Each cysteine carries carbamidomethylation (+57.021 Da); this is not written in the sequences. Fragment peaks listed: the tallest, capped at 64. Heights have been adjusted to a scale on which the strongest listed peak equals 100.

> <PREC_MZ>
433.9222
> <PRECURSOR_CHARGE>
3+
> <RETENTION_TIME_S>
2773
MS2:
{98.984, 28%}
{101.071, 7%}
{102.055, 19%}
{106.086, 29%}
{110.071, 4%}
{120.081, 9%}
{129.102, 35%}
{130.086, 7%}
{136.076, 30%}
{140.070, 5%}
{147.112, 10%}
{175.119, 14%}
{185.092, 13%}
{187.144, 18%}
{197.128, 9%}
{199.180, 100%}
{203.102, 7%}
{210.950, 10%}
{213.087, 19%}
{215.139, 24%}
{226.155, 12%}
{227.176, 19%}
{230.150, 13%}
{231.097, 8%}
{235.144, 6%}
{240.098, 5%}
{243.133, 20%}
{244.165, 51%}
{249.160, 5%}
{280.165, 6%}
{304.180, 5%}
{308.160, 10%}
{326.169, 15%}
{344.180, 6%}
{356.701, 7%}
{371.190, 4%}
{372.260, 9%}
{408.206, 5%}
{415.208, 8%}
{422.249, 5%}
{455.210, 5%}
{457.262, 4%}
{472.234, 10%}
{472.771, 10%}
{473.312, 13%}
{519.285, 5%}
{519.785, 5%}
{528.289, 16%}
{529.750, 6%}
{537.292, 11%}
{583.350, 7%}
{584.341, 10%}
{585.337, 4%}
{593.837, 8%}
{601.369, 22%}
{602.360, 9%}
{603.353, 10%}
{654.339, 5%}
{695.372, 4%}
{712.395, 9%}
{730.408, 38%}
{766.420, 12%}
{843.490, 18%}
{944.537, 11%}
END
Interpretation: LIETLEQTKPK (confidence 0.99)
Modified residues: none | Bonds covered: 10 of 10 | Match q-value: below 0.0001 | Precursor neutral mass: 1298.745 Da
Interpreted peaks: 199.180 is a2, 244.165 is y2, 730.408 is y6, 129.102 is y1-H2O, 215.139 is int. TL, 601.369 is y5, 243.133 is int. IE, 213.087 is int. ET-H2O, 102.055 is Imm-E, 227.176 is b2, 187.144 is int. TL-CO, 843.490 is y7, 528.289 is y9-H2O²⁺, 326.169 is int. IET-H2O, 473.312 is y4, 230.150 is int. TK, 226.155 is y2-H2O, 944.537 is y8, 537.292 is y9²⁺, 584.341 is y5-NH3, 472.771 is y8²⁺, 147.112 is y1, 197.128 is int. TL-H2O, 372.260 is y3, 712.395 is y6-H2O, 593.837 is y10²⁺, 231.097 is int. ET, 101.071 is Imm-Q, 130.086 is y1-NH3, 356.701 is y6-H2O²⁺, 583.350 is y5-H2O, 203.102 is int. ET-CO, 344.180 is int. IET, 422.249 is y7²⁺, 371.190 is int. LEQ, 457.262 is b4

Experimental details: The sample material stems from Bacillus atrophaeus ATCC 9372. Experimental condition: strain: ATCC 9372; material: spores; extract: SDS-PAGE single band, trypsin digest. Peptides were generated by digestion with trypsin. Data were collected on Q Exactive HF.